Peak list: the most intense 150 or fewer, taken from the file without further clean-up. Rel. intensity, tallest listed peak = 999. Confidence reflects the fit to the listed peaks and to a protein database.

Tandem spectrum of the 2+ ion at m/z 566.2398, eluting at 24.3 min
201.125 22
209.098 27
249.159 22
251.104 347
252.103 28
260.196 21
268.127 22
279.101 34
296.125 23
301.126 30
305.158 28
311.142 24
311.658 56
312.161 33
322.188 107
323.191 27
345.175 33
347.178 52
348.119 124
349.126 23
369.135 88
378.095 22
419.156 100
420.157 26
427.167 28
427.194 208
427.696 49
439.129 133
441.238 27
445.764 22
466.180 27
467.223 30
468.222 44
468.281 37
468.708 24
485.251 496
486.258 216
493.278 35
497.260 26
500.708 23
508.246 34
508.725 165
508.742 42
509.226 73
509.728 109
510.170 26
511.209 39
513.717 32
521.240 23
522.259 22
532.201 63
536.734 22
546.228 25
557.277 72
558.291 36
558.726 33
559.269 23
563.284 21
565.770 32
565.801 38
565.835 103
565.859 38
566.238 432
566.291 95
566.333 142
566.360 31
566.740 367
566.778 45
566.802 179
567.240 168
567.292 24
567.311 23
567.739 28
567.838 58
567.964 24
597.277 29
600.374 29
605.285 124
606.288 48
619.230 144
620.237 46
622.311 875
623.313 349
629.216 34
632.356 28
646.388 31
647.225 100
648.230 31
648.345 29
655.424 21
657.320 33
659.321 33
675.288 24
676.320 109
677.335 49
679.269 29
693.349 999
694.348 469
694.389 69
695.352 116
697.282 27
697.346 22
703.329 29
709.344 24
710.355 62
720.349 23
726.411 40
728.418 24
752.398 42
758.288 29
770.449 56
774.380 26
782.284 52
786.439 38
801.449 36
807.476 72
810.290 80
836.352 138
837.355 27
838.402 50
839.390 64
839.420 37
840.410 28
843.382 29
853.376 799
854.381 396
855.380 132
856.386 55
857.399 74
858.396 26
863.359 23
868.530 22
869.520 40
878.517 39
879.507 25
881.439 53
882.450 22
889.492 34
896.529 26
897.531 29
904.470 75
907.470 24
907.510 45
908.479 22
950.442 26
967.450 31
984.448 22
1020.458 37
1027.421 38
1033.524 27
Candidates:
- DYC(cam)AHYFR (confidence 0.99)
Mods: carbamidomethylation on C3
Formula: C51H66N14O14S
Monoisotopic mass: 1130.4604 Da
Precursor mass error: +4.1 ppm
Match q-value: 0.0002
What each peak is:
| m/z | ion |
|---|---|
| 322.188 | y2 |
| 485.251 | y3 |
| 622.311 | y4 |
| 311.658 | y4++ |
| 693.349 | y5 |
| 347.178 | y5++ |
| 853.376 | y6 |
| 427.194 | y6++ |
| 508.725 | y7++ |
| 279.101 | b2 |
| 439.129 | b3 |
| 510.170 | b4 |
| 647.225 | b5 |
| 810.290 | b6 |
| 305.158 | y2-NH3 |
| 468.222 | y3-NH3 |
| 605.285 | y4-NH3 |
| 676.320 | y5-NH3 |
| 836.352 | y6-NH3 |
| 629.216 | b5-H2O |
| 251.104 | a2 |
| 619.230 | a5 |
| 566.238 | precursor++ |
| 311.142 | YF internal |
| 369.135 | C(cam)AH internal |
| 532.201 | YC(cam)AH internal |
| 312.161 | y4++ isotope |
| 323.191 | y2 isotope |
| 427.696 | y6++ isotope |
| 486.258 | y3 isotope |
| 509.226 | y7++ isotope |
| 606.288 | y4-NH3 isotope |
| 620.237 | a5 isotope |
| 623.313 | y4 isotope |
| 648.230 | b5 isotope |
| 694.348 | y5 isotope |
| 695.352 | y5 2nd isotope |
| 837.355 | y6-NH3 isotope |
| 854.381 | y6 isotope |
| 855.380 | y6 2nd isotope |
| 856.386 | y6 3rd isotope |

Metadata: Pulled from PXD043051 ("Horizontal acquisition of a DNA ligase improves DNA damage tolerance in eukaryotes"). The sample under study is from Adineta vaga. Digestion protease: trypsin. Data acquired on timsTOF Pro.